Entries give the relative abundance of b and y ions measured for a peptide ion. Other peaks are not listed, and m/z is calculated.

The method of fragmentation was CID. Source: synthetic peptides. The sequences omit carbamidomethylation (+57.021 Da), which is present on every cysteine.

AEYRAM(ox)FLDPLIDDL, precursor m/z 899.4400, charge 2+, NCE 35
362.1558 2 y3
364.1503 1 b3
443.1998 1 b7^2
475.2399 5 y4
499.7419 1 b8^2
520.2514 4 b4
557.2553 1 b9^2
588.3239 1 y5
591.2885 3 b5
605.7817 4 b10^2
662.3237 21 b11^2
685.3767 64 y6
718.8658 45 b12^2
738.3239 11 b6
776.3792 7 b13^2
799.4001 5 y13^2
800.4036 26 y7
833.8927 24 b14^2
863.9214 1 y14^2
885.3923 6 b7
913.4877 5 y8
998.4764 48 b8
1060.5562 7 y9
1113.5034 100 b9
1207.5916 2 y10
1210.5562 2 b10
1278.6287 4 y11
1323.6401 20 b11
1434.7297 1 y12
1436.7242 13 b12
1551.7512 1 b13
1597.7931 1 y13
1666.7781 1 b14

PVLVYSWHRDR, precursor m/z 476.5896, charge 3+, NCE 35
175.1190 2 y1
197.1284 6 b2
223.6271 1 y3^2
290.1459 1 y2
292.1566 1 y4^2
310.2125 3 b3
385.1963 1 y5^2
409.2809 1 b4
428.7123 1 y6^2
446.2470 1 y3
491.7609 1 b8^2
510.2439 9 y7^2
559.7781 9 y8^2
569.8115 1 b9^2
572.3442 1 b5
583.3059 1 y4
616.3202 100 y9^2
627.3250 5 b10^2
659.3763 1 b6
665.8544 15 y10^2
769.3853 1 y5
845.4556 1 b7
856.4172 1 y6
982.5145 1 b8
1138.6156 1 b9

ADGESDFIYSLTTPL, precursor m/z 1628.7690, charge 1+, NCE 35
544.3341 1 y5
575.1943 1 b6
631.3661 2 y6
722.2628 3 b7
794.4294 6 y7
835.3469 8 b8
907.5135 1 y8
998.4102 17 b9
1054.5819 2 y9
1085.4421 8 b10
1169.6089 1 y10
1198.5262 45 b11
1256.6409 1 y11
1299.5740 20 b12
1385.6835 1 y12
1400.6216 100 b13
1442.7050 2 y13
1497.6744 2 b14
1557.7319 1 y14

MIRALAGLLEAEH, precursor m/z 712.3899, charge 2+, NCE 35
245.1318 1 b2
285.1194 4 y2
356.1565 11 y3
356.1872 11 y6^2
357.2100 2 b7^2
401.2329 5 b3
413.7520 2 b8^2
420.2165 1 y8^2
470.2940 3 b9^2
472.2701 2 b4
485.1991 9 y4
512.2771 1 y10^2
534.8154 5 b10^2
570.3339 2 b11^2
585.3541 9 b5
590.3276 5 y11^2
598.2831 12 y5
634.8552 1 b12^2
646.8697 2 y12^2
656.3912 12 b6
713.4127 1 b7
768.3887 9 y7
826.4968 28 b8
839.4258 8 y8
939.5808 28 b9
952.5098 2 y9
1023.5469 5 y10
1068.6234 38 b10
1139.6605 31 b11
1179.6481 1 y11
1268.7031 100 b12
1292.7321 1 y12

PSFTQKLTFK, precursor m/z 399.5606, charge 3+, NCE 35
147.1128 9 y1
185.0921 6 b2
198.1181 1 y3^2
254.6601 5 y4^2
294.1812 5 y2
318.7076 5 y5^2
332.1605 2 b3
345.1845 1 b6^2
395.2289 3 y3
401.7265 1 b7^2
433.2082 14 b4
433.2607 14 y7^2
452.2504 3 b8^2
506.7949 40 y8^2
508.3130 28 y4
525.7845 4 b9^2
550.3110 100 y9^2
561.2667 7 b5
636.4079 7 y5
689.3617 5 b6
764.4665 2 y6
802.4457 1 b7
865.5142 2 y7
903.4935 1 b8
1012.5826 1 y8

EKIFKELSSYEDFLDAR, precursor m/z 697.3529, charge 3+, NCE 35
246.1561 37 y2
258.1448 2 b2
311.1714 1 y5^2
361.1830 20 y3
368.6848 1 y6^2
371.2289 7 b3
388.2211 1 b6^2
433.2061 1 y7^2
444.7631 1 b7^2
474.2671 26 y4
488.2791 1 b8^2
514.7378 6 y8^2
518.2973 6 b4
531.7951 2 b9^2
558.2538 2 y9^2
613.3268 9 b10^2
621.3355 37 y5
646.3923 4 b5
658.3119 3 y11^2
677.8481 6 b11^2
722.8332 1 y12^2
735.3616 13 b12^2
736.3624 94 y6
775.4349 2 b6
786.8807 17 y13^2
808.8958 7 b13^2
860.4149 40 y14^2
865.4050 61 y7
865.4378 61 b14^2
888.5189 5 b7
916.9569 84 y15^2
922.9513 100 b15^2
958.4698 7 b16^2
975.5510 3 b8
981.0044 1 y16^2
1028.4684 14 y8
1062.5830 4 b9
1115.5004 9 y9
1202.5323 7 y10
1225.6464 2 b10
1315.6165 1 y11
1354.6890 1 b11
1444.6591 1 y12
1469.7158 1 b12
1572.7540 1 y13

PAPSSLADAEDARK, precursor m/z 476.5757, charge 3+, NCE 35
147.1128 2 y1
152.1106 1 y2^2
169.0972 100 b2
187.6292 8 y3^2
245.1426 7 y4^2
266.1499 1 b3
303.2139 3 y2
309.6639 4 y5^2
345.1825 49 y6^2
353.1819 4 b4
374.2510 24 y3
402.6960 20 y7^2
438.2145 19 y8^2
440.2140 5 b5
489.2780 20 y4
494.7565 6 y9^2
538.2725 29 y10^2
553.2980 17 b6
581.7886 47 y11^2
618.3206 17 y5
624.3351 8 b7
641.3071 10 b13^2
665.8335 91 y13^2
689.3577 25 y6
739.3621 23 b8
804.3846 20 y7
810.3992 2 b9
875.4218 9 y8
939.4418 1 b10
988.5058 1 y9
1054.4688 3 b11
1075.5378 2 y10
1125.5059 1 b12
1162.5698 1 y11

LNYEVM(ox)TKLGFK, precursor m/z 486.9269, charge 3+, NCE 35
147.1128 1 y1
147.5943 1 y2^2
176.1050 1 y3^2
228.1343 19 b2
294.1812 1 y2
296.6945 1 y5^2
347.2183 1 y6^2
351.2027 1 y3
391.1976 3 b3
420.7360 9 y7^2
464.2867 3 y4
470.2702 29 y8^2
498.2469 1 b8^2
520.2402 1 b4
534.7916 15 y9^2
554.7890 1 b9^2
583.2997 1 b10^2
592.3817 1 y5
616.3232 100 y10^2
619.3086 1 b5
656.8339 2 b11^2
673.3447 43 y11^2
693.4294 1 y6
766.3440 1 b6
840.4648 1 y7
867.3917 1 b7
939.5332 1 y8
995.4866 1 b8
1068.5758 1 y9
1108.5707 1 b9
1165.5922 1 b10

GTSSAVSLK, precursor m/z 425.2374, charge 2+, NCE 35
147.1128 24 y1
159.0764 26 b2
246.1084 2 b3
259.1708 1 y5^2
260.1969 10 y2
333.1405 7 b4
346.2029 18 y7^2
347.2289 83 y3
396.7267 47 y8^2
404.1776 12 b5
446.2973 26 y4
503.2460 13 b6
517.3344 19 y5
590.2780 4 b7
604.3665 21 y6
691.3985 100 y7
703.3621 8 b8
792.4462 1 y8